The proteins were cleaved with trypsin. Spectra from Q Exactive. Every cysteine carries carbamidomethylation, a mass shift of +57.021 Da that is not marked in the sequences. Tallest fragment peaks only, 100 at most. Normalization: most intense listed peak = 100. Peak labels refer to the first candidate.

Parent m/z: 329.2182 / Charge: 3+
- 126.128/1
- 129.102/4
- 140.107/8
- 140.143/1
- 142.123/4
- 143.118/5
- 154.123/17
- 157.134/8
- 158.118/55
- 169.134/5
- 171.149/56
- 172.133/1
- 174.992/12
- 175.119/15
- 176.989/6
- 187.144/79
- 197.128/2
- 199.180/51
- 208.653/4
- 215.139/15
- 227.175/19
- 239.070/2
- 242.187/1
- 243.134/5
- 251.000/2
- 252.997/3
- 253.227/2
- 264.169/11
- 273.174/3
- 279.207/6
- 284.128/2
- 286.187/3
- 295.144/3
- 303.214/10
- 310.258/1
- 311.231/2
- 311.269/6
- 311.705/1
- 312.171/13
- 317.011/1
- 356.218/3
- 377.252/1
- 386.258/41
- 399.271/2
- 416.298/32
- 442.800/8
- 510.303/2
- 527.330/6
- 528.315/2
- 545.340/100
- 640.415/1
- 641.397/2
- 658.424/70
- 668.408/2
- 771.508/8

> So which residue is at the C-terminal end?
Arginine, i.e. R.

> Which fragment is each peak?
  175.119 y1
  303.214 y2
  416.298 y3
  208.653 y3++
  545.340 y4
  273.174 y4++
  658.424 y5
  771.508 y6
  386.258 y6++
  442.800 y7++
  215.139 b2
  286.187 y2-NH3
  399.271 y3-NH3
  527.330 y4-H2O
  528.315 y4-NH3
  264.169 y4-H2O++
  640.415 y5-H2O
  641.397 y5-NH3
  377.252 y6-H2O++
  197.128 b2-H2O
  187.144 a2
  199.180 int. LL-CO
  227.175 int. LL
  242.187 int. LK
  243.134 int. LE
  356.218 int. LLE

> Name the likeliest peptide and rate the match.
#1 TLLLELKR - high, 99%

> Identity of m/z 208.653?
The peak at m/z 208.653 belongs to y3++, i.e. the last 3 residues (LKR), charge 2+.

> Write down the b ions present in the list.
b2.